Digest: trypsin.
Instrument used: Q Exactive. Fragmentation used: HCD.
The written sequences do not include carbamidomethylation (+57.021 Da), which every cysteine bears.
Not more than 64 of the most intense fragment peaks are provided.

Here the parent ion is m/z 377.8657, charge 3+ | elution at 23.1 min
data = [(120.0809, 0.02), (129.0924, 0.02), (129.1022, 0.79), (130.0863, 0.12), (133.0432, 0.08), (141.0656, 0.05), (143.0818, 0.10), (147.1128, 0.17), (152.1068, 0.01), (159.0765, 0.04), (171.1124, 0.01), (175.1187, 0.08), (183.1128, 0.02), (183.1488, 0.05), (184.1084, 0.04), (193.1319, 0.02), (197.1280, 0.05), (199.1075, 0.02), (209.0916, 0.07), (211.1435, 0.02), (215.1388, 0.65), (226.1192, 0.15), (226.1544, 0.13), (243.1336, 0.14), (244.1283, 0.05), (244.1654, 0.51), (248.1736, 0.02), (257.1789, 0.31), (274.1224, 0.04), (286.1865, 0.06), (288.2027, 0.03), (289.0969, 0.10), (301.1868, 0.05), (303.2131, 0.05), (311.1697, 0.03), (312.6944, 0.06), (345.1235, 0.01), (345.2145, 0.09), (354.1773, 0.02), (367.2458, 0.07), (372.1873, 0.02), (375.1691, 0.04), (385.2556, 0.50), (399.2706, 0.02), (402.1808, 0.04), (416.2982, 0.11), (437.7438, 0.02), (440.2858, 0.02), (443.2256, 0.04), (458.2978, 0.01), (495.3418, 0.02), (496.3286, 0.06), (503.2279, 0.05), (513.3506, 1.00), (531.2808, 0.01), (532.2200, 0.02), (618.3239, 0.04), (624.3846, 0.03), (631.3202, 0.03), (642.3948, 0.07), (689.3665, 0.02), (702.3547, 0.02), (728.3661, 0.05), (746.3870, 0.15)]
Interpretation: AADKGACLTPK
How sure: almost certain, 99%
Molecular formula: C47H82N14O16S | Theoretical neutral mass: 1130.5754 Da | Cleavages seen: 9 of 10 | Measured neutral mass: 1130.575 Da | Order not shown by the fragments: none
Peak annotations: y1-18 = 129.1022, y2 = 244.1654, y1 = 147.1128, y7 = 746.3870, y2-18 = 226.1544, y1-17 = 130.0863, internal-GAC = 289.0969, b2 = 143.0818, y3 = 345.2145, Imm-C(cam) = 133.0432, internal-CLT = 375.1691, y5 = 618.3239, b5 = 443.2256, internal-GACL = 402.1808, y8^2 = 437.7438, y4-18 = 440.2858, y6 = 689.3665, precursor-17^3 = 372.1873, y4 = 458.2978